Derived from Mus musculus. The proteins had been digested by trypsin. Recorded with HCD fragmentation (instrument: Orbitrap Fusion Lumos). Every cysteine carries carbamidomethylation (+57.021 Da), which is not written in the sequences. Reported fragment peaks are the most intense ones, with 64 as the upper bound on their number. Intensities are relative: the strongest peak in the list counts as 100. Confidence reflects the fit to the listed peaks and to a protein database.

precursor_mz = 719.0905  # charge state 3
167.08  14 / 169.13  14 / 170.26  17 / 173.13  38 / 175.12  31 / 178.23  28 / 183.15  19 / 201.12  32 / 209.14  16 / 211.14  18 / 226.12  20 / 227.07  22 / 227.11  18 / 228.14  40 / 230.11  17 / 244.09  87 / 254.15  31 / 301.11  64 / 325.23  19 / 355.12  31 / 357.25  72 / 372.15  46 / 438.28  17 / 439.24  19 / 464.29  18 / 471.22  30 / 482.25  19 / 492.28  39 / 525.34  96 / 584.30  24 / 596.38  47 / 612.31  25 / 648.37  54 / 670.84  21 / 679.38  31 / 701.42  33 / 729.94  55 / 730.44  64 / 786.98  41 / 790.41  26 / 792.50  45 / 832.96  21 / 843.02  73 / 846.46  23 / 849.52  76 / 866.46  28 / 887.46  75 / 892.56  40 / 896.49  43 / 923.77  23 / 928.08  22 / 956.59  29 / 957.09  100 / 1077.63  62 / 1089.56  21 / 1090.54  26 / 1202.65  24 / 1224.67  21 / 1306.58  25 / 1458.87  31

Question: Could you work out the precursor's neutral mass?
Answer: 2154.250 Da, calculated as (m/z − 1.00728) × 3.

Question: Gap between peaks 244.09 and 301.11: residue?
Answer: Delta = 57.02; match: glycine (G) (residue mass 57.02).

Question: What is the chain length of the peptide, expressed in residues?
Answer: Residues: 22.

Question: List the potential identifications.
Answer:
* DQGAVLLGPVKDLGPVAPAPIK [confident]

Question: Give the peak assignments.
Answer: internal-PI-CO = 183.15, internal-PI = 211.14, b2-NH3 = 227.07, internal-GAV = 228.14, b2 = 244.09, internal-GPV = 254.15, b3 = 301.11, b4-NH3 = 355.12, y3 = 357.25, b4 = 372.15, b5 = 471.22, y5 = 525.34, b6 = 584.30, y6 = 596.38, b7-H2O = 679.38, y15++ = 729.94, y15++ M+1 = 730.44, y8 = 792.50, y17++ = 843.02, y9 = 849.52, y18++ = 892.56, y19++ = 928.08, y20++ = 956.59, y11 = 1077.63, y15 = 1458.87